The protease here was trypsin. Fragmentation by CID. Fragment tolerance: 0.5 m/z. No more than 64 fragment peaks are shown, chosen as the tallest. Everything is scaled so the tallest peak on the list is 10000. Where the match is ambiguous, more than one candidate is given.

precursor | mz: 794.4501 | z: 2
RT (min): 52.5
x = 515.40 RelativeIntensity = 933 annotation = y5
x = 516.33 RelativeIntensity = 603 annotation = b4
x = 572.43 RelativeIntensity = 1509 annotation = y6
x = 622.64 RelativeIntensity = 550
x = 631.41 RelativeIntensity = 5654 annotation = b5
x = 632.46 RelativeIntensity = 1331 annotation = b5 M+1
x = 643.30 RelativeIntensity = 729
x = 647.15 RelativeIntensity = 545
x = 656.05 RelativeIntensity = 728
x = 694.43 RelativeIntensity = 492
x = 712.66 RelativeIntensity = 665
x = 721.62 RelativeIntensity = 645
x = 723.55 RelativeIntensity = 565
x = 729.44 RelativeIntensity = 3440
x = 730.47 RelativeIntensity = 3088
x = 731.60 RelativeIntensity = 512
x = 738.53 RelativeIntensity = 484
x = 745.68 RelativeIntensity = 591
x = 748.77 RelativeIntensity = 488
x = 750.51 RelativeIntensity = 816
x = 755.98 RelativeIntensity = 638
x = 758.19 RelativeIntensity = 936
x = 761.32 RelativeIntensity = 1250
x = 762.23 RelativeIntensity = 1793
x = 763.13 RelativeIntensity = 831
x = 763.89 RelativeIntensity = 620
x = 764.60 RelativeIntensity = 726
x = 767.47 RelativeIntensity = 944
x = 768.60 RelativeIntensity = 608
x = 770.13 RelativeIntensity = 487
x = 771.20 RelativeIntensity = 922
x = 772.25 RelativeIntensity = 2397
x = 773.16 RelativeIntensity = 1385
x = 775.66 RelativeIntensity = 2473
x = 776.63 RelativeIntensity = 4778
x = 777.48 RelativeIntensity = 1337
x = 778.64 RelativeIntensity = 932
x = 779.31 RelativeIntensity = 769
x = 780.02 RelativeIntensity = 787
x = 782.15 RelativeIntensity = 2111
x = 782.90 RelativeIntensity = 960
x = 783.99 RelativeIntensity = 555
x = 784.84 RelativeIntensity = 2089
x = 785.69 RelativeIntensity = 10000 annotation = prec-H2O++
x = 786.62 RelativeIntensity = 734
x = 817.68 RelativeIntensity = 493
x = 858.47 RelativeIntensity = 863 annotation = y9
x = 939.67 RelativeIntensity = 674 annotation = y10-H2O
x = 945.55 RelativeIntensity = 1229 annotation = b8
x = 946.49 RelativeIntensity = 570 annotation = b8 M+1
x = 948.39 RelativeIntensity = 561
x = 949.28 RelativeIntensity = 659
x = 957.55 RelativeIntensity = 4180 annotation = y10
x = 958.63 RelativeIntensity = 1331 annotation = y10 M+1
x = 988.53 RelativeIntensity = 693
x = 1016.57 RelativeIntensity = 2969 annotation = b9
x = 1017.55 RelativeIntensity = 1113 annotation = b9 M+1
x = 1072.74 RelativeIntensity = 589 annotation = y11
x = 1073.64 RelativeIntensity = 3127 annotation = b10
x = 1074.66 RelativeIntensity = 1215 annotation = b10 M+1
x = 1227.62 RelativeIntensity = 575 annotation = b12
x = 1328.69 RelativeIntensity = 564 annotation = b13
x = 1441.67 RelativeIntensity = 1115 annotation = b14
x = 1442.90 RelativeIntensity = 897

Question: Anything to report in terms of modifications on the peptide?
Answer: None.

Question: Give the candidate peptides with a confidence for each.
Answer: RLVFDVSQAGPGTLK, 99%

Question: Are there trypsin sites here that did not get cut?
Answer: Missed cleavage count: 1; located after R1.

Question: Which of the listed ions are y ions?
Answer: y5, y6, y9, y10 and y11.

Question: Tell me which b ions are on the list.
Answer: b4, b5, b8, b9, b10, b12, b13 and b14.

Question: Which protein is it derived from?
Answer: Filamin-B (A0A8W8IRX2), residues 470 to 484; it is shared, with other genes numbering 3.